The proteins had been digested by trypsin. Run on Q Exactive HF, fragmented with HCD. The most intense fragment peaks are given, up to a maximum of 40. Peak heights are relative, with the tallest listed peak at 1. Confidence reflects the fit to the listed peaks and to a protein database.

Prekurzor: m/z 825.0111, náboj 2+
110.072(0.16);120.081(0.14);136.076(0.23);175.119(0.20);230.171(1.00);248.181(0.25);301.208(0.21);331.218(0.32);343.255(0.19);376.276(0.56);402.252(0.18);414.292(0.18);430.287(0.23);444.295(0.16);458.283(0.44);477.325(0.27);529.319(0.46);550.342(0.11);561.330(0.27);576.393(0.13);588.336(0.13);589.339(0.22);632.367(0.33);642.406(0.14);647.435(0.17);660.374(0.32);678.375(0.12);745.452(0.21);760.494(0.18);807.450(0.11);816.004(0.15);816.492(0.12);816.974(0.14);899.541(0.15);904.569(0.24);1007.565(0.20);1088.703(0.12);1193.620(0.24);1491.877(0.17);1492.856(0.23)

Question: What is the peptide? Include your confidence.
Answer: (tmt)-TVMALGSLAVTK(tmt)
Match confidence: 99%

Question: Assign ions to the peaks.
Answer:
m/z 230.17: cleaved tag
m/z 331.22: b(1)+
m/z 376.28: y(1)+
m/z 430.29: b(2)+
m/z 477.33: y(2)+
m/z 561.33: b(3)+
m/z 576.39: y(3)+
m/z 632.37: b(4)+
m/z 647.44: y(4)+
m/z 745.45: b(5)+
m/z 816.00: parent-H2O++
m/z 816.49: parent-NH3++
m/z 904.57: y(7)+
m/z 1088.70: y(9)+

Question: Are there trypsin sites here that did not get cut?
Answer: No site was missed.

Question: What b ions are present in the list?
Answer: b1, b2, b3, b4 and b5.